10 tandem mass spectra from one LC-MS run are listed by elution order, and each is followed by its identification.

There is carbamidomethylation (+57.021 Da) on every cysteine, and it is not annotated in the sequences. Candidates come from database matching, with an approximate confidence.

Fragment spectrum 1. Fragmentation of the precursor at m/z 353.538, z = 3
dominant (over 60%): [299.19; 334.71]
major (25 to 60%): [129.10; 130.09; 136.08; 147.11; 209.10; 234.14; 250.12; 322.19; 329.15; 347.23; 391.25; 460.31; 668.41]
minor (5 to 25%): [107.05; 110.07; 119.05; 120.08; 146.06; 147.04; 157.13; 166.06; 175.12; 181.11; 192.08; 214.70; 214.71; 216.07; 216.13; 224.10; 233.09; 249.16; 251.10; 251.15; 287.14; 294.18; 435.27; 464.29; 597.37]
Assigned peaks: 147.11 [y1], 234.14 [y2], 347.23 [y3], 460.31 [y4], 597.37 [y5], 299.19 [y5++], 668.41 [y6], 334.71 [y6++], 391.25 [y7++], 129.10 [y1-H2O], 130.09 [y1-NH3], 216.13 [y2-H2O], 250.12 [a2], 181.11 [internal AH-CO], 209.10 [internal AH], 251.15 [internal HL], 322.19 [internal IAH], 435.27 [internal IAHL], 110.07 [immonium H], 136.08 [immonium Y]
Interpretation: NYIAHLLSK (0.99)
PTMs: none
Precursor neutral mass: 1057.592 Da
Residues whose order the peaks leave open: N1-Y2

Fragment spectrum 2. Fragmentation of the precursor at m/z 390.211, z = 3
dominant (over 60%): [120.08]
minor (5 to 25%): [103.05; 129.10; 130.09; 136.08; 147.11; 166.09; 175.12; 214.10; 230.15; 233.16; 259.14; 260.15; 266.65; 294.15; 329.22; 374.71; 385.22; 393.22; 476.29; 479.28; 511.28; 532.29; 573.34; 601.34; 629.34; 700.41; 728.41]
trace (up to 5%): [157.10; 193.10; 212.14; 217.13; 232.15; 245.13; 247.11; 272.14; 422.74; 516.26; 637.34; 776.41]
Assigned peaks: 147.11 [y1], 294.15 [y2], 393.22 [y3], 637.34 [y5], 511.28 [y8++], 532.29 [b4], 266.65 [b4++], 629.34 [b5], 776.41 [b6], 129.10 [y1-H2O], 130.09 [y1-NH3], 230.15 [y2-CH4SO], 329.22 [y3-CH4SO], 476.29 [y4-CH4SO], 573.34 [y5-CH4SO], 479.28 [y8-CH4SO++], 233.16 [a2], 601.34 [a5], 217.13 [internal PF-CO], 245.13 [internal PF], 247.11 [internal VM(ox)], 272.14 [internal RD], 385.22 [internal LRD], 516.26 [internal RDPF], 120.08 [immonium F]
Interpretation: FLRDPFVM(ox)K (0.99)
PTMs: oxidation on M8
Precursor neutral mass: 1167.611 Da
Residues whose order the peaks leave open: L2-D4

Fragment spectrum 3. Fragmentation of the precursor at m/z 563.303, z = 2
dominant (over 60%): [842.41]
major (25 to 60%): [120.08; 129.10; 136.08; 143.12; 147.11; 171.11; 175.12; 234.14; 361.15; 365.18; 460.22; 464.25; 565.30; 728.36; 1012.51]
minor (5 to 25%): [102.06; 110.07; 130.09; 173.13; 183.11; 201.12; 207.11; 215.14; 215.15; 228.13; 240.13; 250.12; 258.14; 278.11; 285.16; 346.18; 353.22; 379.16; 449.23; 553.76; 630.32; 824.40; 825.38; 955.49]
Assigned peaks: 147.11 [y1], 234.14 [y2], 365.18 [y3], 464.25 [y4], 565.30 [y5], 728.36 [y6], 842.41 [y7], 955.49 [y8], 1012.51 [y9], 171.11 [b2], 129.10 [y1-H2O], 130.09 [y1-NH3], 824.40 [y7-H2O], 825.38 [y7-NH3], 143.12 [a2], 173.13 [internal TV-CO], 183.11 [internal TV-H2O], 201.12 [internal TV], 228.13 [internal IN], 250.12 [internal NY-CO], 278.11 [internal NY], 285.16 [internal GIN], 361.15 [internal NYT-H2O], 379.16 [internal NYT], 136.08 [immonium Y]
Interpretation: LGINYTVMSK (0.99)
PTMs: none
Precursor neutral mass: 1124.591 Da
Residues whose order the peaks leave open: none

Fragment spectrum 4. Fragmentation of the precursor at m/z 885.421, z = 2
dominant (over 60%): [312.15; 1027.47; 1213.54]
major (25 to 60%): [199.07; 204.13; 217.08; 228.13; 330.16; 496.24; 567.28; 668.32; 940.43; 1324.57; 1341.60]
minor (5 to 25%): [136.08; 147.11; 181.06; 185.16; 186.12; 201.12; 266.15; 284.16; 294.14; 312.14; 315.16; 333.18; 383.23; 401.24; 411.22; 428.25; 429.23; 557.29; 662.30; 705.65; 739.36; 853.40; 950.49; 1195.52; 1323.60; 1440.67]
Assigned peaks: 147.11 [y1], 204.13 [y2], 333.18 [y3], 496.24 [y4], 567.28 [y5], 668.32 [y6], 739.36 [y7], 853.40 [y8], 940.43 [y9], 1027.47 [y10], 1213.54 [y11], 1341.60 [y12], 1440.67 [y13], 217.08 [b2], 330.16 [b3], 429.23 [b4], 557.29 [b5], 186.12 [y2-H2O], 315.16 [y3-H2O], 1195.52 [y11-H2O], 1323.60 [y12-H2O], 1324.57 [y12-NH3], 662.30 [y12-H2O++], 199.07 [b2-H2O], 312.15 [b3-H2O], 411.22 [b4-H2O], 401.24 [a4], 201.12 [internal SL], 228.13 [internal VQ], 428.25 [internal SLVQ], 136.08 [immonium Y]
Interpretation: ESLVQWSSNATAYEGK (0.99)
PTMs: none
Precursor neutral mass: 1768.827 Da
Residues whose order the peaks leave open: E1-S2

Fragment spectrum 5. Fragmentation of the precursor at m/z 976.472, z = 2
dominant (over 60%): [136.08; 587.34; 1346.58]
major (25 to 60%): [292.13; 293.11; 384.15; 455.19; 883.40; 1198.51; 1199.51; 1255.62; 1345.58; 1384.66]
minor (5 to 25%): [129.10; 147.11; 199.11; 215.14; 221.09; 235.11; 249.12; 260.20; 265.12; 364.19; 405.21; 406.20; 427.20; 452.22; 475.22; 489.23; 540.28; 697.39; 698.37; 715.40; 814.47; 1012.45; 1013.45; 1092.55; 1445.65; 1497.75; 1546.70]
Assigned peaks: 147.11 [y1], 260.20 [y2], 587.34 [y5], 715.40 [y6], 814.47 [y7], 1092.55 [y9], 1255.62 [y10], 1384.66 [y11], 1497.75 [y12], 221.09 [b2], 384.15 [b3], 455.19 [b4], 129.10 [y1-H2O], 697.39 [y6-H2O], 698.37 [y6-NH3], 427.20 [a4], 199.11 [internal PT], 235.11 [internal YA], 265.12 [internal EY-CO], 292.13 [internal GYA], 293.11 [internal EY], 405.21 [internal GYAI], 406.20 [internal IEY], 136.08 [immonium Y]
Interpretation: YGYAIEYDYVQPTELK (0.99)
PTMs: none
Precursor neutral mass: 1950.929 Da
Residues whose order the peaks leave open: Y1-G2, D8-Y9, P12-E14

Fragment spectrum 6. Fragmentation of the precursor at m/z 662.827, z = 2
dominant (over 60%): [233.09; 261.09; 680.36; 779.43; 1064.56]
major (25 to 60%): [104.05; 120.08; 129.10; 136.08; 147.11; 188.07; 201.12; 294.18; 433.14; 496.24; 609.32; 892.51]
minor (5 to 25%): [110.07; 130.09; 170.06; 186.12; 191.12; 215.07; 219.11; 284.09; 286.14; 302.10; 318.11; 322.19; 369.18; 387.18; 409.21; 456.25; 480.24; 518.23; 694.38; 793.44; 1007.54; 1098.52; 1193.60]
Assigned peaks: 147.11 [y1], 294.18 [y2], 409.21 [y3], 496.24 [y4], 609.32 [y5], 680.36 [y6], 779.43 [y7], 892.51 [y8], 1007.54 [y9], 1064.56 [y10], 1193.60 [y11], 261.09 [b2], 318.11 [b3], 433.14 [b4], 129.10 [y1-H2O], 130.09 [y1-NH3], 233.09 [a2], 201.12 [internal LS], 284.09 [internal EGD-H2O], 286.14 [internal GDI], 302.10 [internal EGD], 387.18 [internal ALSD], 104.05 [immonium M], 120.08 [immonium F]
Interpretation: MEGDIVALSDFK (0.99)
PTMs: none
Precursor neutral mass: 1323.639 Da
Residues whose order the peaks leave open: none

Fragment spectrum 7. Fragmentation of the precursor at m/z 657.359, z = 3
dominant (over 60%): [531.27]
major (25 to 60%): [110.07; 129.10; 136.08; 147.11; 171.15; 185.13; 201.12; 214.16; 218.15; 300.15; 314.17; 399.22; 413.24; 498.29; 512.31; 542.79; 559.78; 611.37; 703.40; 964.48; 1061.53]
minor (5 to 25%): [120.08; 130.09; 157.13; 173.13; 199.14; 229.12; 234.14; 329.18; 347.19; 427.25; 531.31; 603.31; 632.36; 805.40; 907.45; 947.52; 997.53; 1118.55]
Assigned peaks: 147.11 [y1], 218.15 [y2], 347.19 [y3], 531.31 [y5], 632.36 [y6], 703.40 [y7], 907.45 [y9], 964.48 [y10], 1061.53 [y11], 531.27 [y11++], 1118.55 [y12], 559.78 [y12++], 199.14 [b2], 314.17 [b3], 427.25 [b4], 498.29 [b5], 611.37 [b6], 129.10 [y1-H2O], 130.09 [y1-NH3], 201.12 [y2-NH3], 329.18 [y3-H2O], 997.53 [y11-CH4SO], 171.15 [a2], 157.13 [internal IA-CO], 185.13 [internal IA], 229.12 [internal DI], 300.15 [internal DIA], 399.22 [internal VDIA], 413.24 [internal DIAI]
Interpretation: VVDIAIIGAGPGGM(ox)ATAIEAK (0.99)
PTMs: oxidation on M14
Precursor neutral mass: 1969.055 Da
Residues whose order the peaks leave open: I7-A9, G13-M14, A17-I18

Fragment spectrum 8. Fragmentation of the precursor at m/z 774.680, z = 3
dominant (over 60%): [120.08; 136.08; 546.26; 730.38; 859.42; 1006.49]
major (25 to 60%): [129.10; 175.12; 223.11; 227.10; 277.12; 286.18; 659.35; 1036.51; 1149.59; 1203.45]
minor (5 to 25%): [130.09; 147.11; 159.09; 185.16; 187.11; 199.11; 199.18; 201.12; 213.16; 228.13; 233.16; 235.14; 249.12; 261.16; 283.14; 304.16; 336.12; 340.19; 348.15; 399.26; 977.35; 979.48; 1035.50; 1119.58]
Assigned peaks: 175.12 [y1], 304.16 [y2], 546.26 [y4], 659.35 [y5], 730.38 [y6], 859.42 [y7], 1006.49 [y8], 1119.58 [y9], 977.35 [b8], 1203.45 [b10], 223.11 [a2], 199.11 [internal PE-CO], 227.10 [internal PE], 228.13 [internal IN], 233.16 [internal IF-CO], 249.12 [internal TF], 261.16 [internal IF], 277.12 [internal FE], 340.19 [internal PEI], 348.15 [internal FEA], 120.08 [immonium F], 136.08 [immonium Y]
Interpretation: SYSM(ox)ETFDPEIFEAINQER (0.99)
PTMs: oxidation on M4
Precursor neutral mass: 2321.018 Da
Residues whose order the peaks leave open: S1-D8, P9-E10, N16-Q17

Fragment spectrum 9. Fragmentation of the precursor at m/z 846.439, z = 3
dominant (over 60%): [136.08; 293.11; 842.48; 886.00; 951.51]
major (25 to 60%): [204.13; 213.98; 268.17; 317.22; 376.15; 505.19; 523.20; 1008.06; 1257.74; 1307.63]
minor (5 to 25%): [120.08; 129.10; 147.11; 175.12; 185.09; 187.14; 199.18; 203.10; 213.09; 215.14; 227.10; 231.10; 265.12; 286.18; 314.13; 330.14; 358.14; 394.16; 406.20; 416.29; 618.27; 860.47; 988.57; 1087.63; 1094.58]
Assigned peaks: 147.11 [y1], 204.13 [y2], 317.22 [y3], 416.29 [y4], 860.47 [y8], 988.57 [y9], 1087.63 [y10], 1257.74 [y12], 842.48 [y16++], 886.00 [y17++], 951.51 [y18++], 1008.06 [y19++], 231.10 [b2], 394.16 [b3], 523.20 [b4], 129.10 [y1-H2O], 213.09 [b2-H2O], 376.15 [b3-H2O], 505.19 [b4-H2O], 618.27 [b5-H2O], 203.10 [a2], 185.09 [internal SP], 187.14 [internal TL-CO], 215.14 [internal TL], 227.10 [internal PE], 265.12 [internal TY], 293.11 [internal YE], 314.13 [internal SPE], 406.20 [internal YEI], 136.08 [immonium Y]
Interpretation: ETYEIMSPESIGLVKDDTLVLGK (0.99)
PTMs: none
Precursor neutral mass: 2536.295 Da
Residues whose order the peaks leave open: E1-T2, P8-I11, G12-L13, D16-L19

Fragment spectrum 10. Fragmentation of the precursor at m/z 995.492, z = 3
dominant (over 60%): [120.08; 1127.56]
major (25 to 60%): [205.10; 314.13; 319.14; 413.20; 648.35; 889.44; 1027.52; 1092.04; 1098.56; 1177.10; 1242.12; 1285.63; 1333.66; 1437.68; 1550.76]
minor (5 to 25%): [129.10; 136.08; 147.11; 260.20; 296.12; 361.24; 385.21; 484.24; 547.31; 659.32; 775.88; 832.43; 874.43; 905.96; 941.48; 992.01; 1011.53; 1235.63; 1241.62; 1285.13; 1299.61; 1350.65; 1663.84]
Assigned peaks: 147.11 [y1], 260.20 [y2], 361.24 [y3], 547.31 [y5], 648.35 [y6], 1011.53 [y9], 1098.56 [y10], 1235.63 [y11], 1350.65 [y12], 1437.68 [y13], 1550.76 [y14], 775.88 [y14++], 1663.84 [y15], 832.43 [y15++], 905.96 [y16++], 941.48 [y17++], 992.01 [y18++], 1027.52 [y19++], 1092.04 [y20++], 1127.56 [y21++], 1177.10 [y22++], 1241.62 [y23++], 1285.13 [y24++], 1333.66 [y25++], 889.44 [y25+++], 205.10 [b2], 319.14 [b3], 129.10 [y1-H2O], 296.12 [internal PSE-H2O], 314.13 [internal PSE], 413.20 [internal PSEV], 484.24 [internal PSEVA], 120.08 [immonium F], 136.08 [immonium Y], 1242.12 [y23++ isotope], 1285.63 [y24++ isotope]
Interpretation: FGNPSEVAEATAFLLSDHSSYITGETLK (0.99)
PTMs: none
Precursor neutral mass: 2983.454 Da
Residues whose order the peaks leave open: F1-G2, S20-I22, G24-E25

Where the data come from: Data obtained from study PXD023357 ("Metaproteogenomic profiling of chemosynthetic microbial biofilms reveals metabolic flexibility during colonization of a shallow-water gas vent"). Sample conditions: organism: microbial mat metagenome (Epsilon- and Gammaproteobacteria); material: filamentous microbial biofilm; setting: shallow-water marine gas vent, about 3 m depth; extract: total protein, Laemmli buffer and urea, in-gel trypsin digest; method: label-free nanoLC-MS/MS, C18, Q Exactive HF, data-dependent acquisition. Protein digestion was performed with trypsin.